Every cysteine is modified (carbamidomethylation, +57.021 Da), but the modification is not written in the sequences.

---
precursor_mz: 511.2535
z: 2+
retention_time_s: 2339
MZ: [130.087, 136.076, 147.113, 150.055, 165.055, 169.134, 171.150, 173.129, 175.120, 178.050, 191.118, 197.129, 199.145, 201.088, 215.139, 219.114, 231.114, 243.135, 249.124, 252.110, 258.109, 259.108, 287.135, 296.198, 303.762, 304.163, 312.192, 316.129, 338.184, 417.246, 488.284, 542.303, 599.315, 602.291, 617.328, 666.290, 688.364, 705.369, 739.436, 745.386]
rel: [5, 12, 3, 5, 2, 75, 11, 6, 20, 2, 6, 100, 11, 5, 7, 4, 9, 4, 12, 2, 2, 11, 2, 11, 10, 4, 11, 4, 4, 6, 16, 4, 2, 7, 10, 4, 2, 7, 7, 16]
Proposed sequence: EFGAEALER
Probability: 99%
Modified residues: none; Error: +4.7 ppm; Matched intensity: 24%; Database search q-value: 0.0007; Neutral mass: 1020.492 Da; Cleavage: one end was not made by the enzyme; Stretches of unproven order: E1-F2
Annotated peaks: y1 = 175.120, a2 = 249.124, GAE internal = 258.109, b2-H2O = 259.108, y2-NH3 = 287.135, y2 = 304.163, b3-H2O = 316.129, y3 = 417.246, y4 = 488.284, y5-H2O = 599.315, y5 = 617.328, y6 = 688.364, y7 = 745.386

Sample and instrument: Sample origin: Equus caballus. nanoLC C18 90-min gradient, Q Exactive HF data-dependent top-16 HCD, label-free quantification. Digestion of the proteins employed trypsin. Measured on Q Exactive HF.